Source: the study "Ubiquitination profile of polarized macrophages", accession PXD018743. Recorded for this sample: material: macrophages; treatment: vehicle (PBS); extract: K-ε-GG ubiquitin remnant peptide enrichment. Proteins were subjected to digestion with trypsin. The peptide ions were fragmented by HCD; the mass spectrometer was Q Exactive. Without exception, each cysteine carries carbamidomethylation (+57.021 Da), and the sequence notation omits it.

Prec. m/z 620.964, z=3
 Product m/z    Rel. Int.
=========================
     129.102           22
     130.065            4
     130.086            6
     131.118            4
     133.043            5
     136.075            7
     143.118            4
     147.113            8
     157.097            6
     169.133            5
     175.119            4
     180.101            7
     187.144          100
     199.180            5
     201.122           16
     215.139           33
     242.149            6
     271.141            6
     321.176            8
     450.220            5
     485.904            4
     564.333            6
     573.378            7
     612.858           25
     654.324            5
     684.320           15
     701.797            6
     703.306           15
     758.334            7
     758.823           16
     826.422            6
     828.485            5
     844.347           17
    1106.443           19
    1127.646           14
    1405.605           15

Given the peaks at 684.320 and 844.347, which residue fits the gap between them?
A gap of 160.027 fits cysteine (C) with carbamidomethylation, residue mass 160.031.

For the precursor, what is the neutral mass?
That works out to 1859.870 Da: (m/z − 1.00728) × 3.

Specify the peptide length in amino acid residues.
Number of residues: 15.

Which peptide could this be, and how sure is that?
TLLQGK[GG]DFCSFESSK (very strong, 99%)

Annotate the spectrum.
* 129.102 = y1-H2O
* 130.086 = y1-NH3
* 133.043 = imm(C(cam))
* 147.113 = y1
* 187.144 = a2
* 215.139 = b2
* 242.149 = int(LQ)
* 321.176 = y3
* 450.220 = y4
* 684.320 = y6
* 703.306 = y11 2+
* 758.334 = y12-H2O 2+
* 758.823 = y12-NH3 2+
* 844.347 = y7
* 1106.443 = y9
* 1405.605 = y11